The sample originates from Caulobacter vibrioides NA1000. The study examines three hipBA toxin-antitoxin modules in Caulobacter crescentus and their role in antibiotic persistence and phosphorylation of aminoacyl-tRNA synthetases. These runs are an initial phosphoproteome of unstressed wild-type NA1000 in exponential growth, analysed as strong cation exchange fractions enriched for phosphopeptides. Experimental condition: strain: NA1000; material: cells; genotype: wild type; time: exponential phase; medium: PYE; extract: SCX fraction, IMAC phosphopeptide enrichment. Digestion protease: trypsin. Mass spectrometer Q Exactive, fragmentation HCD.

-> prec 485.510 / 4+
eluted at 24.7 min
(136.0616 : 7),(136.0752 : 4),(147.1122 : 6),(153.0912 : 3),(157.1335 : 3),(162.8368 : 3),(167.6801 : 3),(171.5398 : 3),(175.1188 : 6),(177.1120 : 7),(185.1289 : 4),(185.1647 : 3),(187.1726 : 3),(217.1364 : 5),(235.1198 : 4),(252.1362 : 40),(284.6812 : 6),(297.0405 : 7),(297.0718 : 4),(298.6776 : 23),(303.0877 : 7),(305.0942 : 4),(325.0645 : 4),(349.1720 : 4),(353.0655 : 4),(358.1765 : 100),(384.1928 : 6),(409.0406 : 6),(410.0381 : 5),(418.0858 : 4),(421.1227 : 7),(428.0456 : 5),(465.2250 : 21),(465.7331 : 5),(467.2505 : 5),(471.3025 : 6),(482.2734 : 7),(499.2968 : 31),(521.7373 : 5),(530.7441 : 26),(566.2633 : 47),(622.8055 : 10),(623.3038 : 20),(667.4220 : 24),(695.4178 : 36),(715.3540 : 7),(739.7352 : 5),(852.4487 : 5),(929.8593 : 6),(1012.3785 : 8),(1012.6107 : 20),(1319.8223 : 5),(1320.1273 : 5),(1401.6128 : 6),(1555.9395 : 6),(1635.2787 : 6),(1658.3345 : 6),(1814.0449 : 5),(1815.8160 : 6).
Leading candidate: TRQLPVLAMVDPDDRGR (confidence 0.99)
PTMs: none
Molecular formula: C81H139N27O26S
Theoretical neutral mass: 1938.0105 Da
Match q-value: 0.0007
Protein: Response regulator PleD (pleD, B8GZM2)
Species: Caulobacter vibrioides
Order not fixed by the main ion series: T1-L4, V10-D11, P12-D13, D14-G16
Labelled peaks:
(136.0616 : 7) "?",(136.0752 : 4) "?",(147.1122 : 6) "?",(153.0912 : 3) "?",(157.1335 : 3) "internal-LA-CO",(162.8368 : 3) "?",(167.6801 : 3) "?",(171.5398 : 3) "?",(175.1188 : 6) "y(1)",(177.1120 : 7) "?",(185.1289 : 4) "internal-LA",(185.1647 : 3) "?",(187.1726 : 3) "?",(217.1364 : 5) "?",(235.1198 : 4) "?",(252.1362 : 40) "y(4)²⁺",(284.6812 : 6) "?",(297.0405 : 7) "?",(297.0718 : 4) "?",(298.6776 : 23) "b(5)²⁺",(303.0877 : 7) "?",(305.0942 : 4) "?",(325.0645 : 4) "?",(349.1720 : 4) "y(6)-H2O²⁺",(353.0655 : 4) "?",(358.1765 : 100) "y(6)²⁺",(384.1928 : 6) "?",(409.0406 : 6) "?",(410.0381 : 5) "?",(418.0858 : 4) "?",(421.1227 : 7) "?",(428.0456 : 5) "?",(465.2250 : 21) "y(8)²⁺",(465.7331 : 5) "?",(467.2505 : 5) "?",(471.3025 : 6) "a(4)",(482.2734 : 7) "b(4)-NH3",(499.2968 : 31) "b(4)",(521.7373 : 5) "y(9)-H2O²⁺",(530.7441 : 26) "y(9)²⁺",(566.2633 : 47) "y(10)²⁺",(622.8055 : 10) "y(11)²⁺",(623.3038 : 20) "?",(667.4220 : 24) "a(6)",(695.4178 : 36) "b(6)",(715.3540 : 7) "y(6)",(739.7352 : 5) "?",(852.4487 : 5) "?",(929.8593 : 6) "?",(1012.3785 : 8) "?",(1012.6107 : 20) "?",(1319.8223 : 5) "?",(1320.1273 : 5) "?",(1401.6128 : 6) "?",(1555.9395 : 6) "?",(1635.2787 : 6) "?",(1658.3345 : 6) "?",(1814.0449 : 5) "?",(1815.8160 : 6) "?".